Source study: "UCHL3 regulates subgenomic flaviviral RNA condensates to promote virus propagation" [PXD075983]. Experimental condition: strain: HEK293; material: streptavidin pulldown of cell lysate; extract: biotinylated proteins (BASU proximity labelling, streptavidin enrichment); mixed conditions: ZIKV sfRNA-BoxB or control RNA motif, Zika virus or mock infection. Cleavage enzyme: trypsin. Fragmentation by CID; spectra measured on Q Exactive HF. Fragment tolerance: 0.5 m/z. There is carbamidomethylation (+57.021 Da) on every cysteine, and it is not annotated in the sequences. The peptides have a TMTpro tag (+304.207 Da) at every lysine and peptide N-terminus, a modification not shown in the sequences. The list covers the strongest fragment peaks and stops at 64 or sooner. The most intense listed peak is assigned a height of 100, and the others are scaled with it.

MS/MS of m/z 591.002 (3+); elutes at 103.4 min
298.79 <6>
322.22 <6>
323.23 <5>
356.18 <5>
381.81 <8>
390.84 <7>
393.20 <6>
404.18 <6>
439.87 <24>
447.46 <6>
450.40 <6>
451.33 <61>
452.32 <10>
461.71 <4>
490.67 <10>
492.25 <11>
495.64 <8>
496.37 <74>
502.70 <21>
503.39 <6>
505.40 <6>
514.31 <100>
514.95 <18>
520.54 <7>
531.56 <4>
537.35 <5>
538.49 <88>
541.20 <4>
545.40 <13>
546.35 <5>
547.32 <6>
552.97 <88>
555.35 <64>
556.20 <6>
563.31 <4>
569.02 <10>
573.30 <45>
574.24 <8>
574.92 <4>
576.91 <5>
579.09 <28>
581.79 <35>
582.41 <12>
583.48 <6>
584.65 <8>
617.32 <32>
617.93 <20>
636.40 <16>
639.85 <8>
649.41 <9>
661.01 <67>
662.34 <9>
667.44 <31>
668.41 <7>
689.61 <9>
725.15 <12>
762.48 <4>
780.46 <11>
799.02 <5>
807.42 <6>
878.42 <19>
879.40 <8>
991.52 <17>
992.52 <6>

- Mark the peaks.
  390.84 y4^2, 439.87 b5^2, 447.46 y5^2, 451.33 y1, 452.32 y1 isotope, 496.37 b6^2, 538.49 y2, 552.97 b7^2, 617.32 b8^2, 649.41 y3-H2O, 661.01 b9^2, 667.44 y3, 668.41 y3 isotope, 762.48 y4-H2O, 780.46 y4, 807.42 b4, 878.42 b5, 879.40 b5 isotope, 991.52 b6, 992.52 b6 isotope

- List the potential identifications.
  DNCLAILESK (almost certain)

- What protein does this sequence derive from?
  Small kinetochore-associated protein (KNSTRN, Q9Y448), residues 215 to 224.

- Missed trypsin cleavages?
  None present.

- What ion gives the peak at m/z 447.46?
  m/z 447.46 is identified as y5^2, representing the last 5 residues (ILESK), charge 2+.

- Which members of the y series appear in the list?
  y1, y2, y3, y4 and y5.